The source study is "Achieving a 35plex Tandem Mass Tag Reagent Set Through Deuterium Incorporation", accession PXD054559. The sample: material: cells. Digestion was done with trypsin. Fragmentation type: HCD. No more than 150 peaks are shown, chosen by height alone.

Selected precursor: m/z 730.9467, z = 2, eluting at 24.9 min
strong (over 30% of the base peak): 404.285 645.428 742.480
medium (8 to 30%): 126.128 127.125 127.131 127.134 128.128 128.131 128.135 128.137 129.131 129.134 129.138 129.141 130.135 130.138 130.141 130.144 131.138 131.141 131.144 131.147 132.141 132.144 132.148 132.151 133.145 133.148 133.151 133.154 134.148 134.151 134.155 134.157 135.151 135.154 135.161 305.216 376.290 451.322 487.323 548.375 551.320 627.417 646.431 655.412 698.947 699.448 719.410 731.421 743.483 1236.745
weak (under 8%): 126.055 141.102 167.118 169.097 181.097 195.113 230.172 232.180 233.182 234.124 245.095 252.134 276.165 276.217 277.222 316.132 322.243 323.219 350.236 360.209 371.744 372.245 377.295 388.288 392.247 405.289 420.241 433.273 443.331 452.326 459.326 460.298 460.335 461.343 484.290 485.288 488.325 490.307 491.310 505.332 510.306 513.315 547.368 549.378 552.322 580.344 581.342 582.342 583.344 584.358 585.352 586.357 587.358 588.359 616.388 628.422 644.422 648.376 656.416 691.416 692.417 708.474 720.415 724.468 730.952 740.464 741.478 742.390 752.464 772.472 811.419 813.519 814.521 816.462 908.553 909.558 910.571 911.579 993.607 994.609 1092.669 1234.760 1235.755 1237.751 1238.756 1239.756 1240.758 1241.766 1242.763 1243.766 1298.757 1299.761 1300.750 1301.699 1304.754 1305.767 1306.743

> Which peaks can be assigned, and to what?
451.322 y1 +K[+304.2071], 548.375 y2 +P, 645.428 y3 +P, 742.480 y4 +P, 371.744 y4 2+, 813.519 y5 +A, 910.571 y6 +P, 404.285 b1 +[+304.2071]-V, 551.320 b2 +M[+15.9949], 648.376 b3 +P, 719.410 b4 +A, 816.462 b5 +P, 627.417 y3-H2O, 724.468 y4-H2O, 993.607 y7-CH4SO, 487.323 b2-CH4SO, 655.412 b4-CH4SO, 752.464 b5-CH4SO, 376.290 a1, 691.416 a4, 698.947 precursor-CH4SO 2+, 141.102 int(PA-CO), 167.118 int(PP-CO), 169.097 int(PA), 195.113 int(PP), 245.095 int(M[+15.9949]P), 316.132 int(M[+15.9949]PA), 305.216 tag ion, 126.128 reporter ion, 127.125 reporter ion, 127.131 reporter ion, 127.134 reporter ion, 128.128 reporter ion, 128.131 reporter ion, 128.135 reporter ion, 128.137 reporter ion, 129.131 reporter ion, 129.134 reporter ion, 129.138 reporter ion, 129.141 reporter ion, 130.135 reporter ion, 130.138 reporter ion, 130.141 reporter ion, 130.144 reporter ion, 131.138 reporter ion, 131.141 reporter ion, 131.144 reporter ion, 131.147 reporter ion, 132.141 reporter ion, 132.144 reporter ion, 132.148 reporter ion, 132.151 reporter ion, 133.145 reporter ion, 133.148 reporter ion, 133.151 reporter ion, 133.154 reporter ion, 134.148 reporter ion, 134.151 reporter ion, 134.155 reporter ion, 134.157 reporter ion, 135.151 reporter ion, 135.154 reporter ion, 135.161 reporter ion, 372.245 y4 2+ M+1, 377.295 a1 M+1, 405.289 b1 M+1, 452.326 y1 M+1, 488.325 b2-CH4SO M+1, 549.378 y2 M+1, 552.322 b2 M+1, 628.422 y3-H2O M+1, 646.431 y3 M+1, 656.416 b4-CH4SO M+1, 692.417 a4 M+1, 699.448 precursor-CH4SO 2+ M+1, 720.415 b4 M+1, 743.483 y4 M+1, 814.521 y5 M+1, 911.579 y6 M+1, 994.609 y7-CH4SO M+1

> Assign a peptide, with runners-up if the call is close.
[+304.2071]-VM[+15.9949]PAPPPK[+304.2071], 99%

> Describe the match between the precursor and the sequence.
The calculated m/z equals 730.9432; accordingly, the error equals +4.8 ppm.

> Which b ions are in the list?
b1, b2, b3, b4 and b5.

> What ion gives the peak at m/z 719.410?
mz=719.410; ion=b4; description=the first 4 residues (VMPA), charge 1+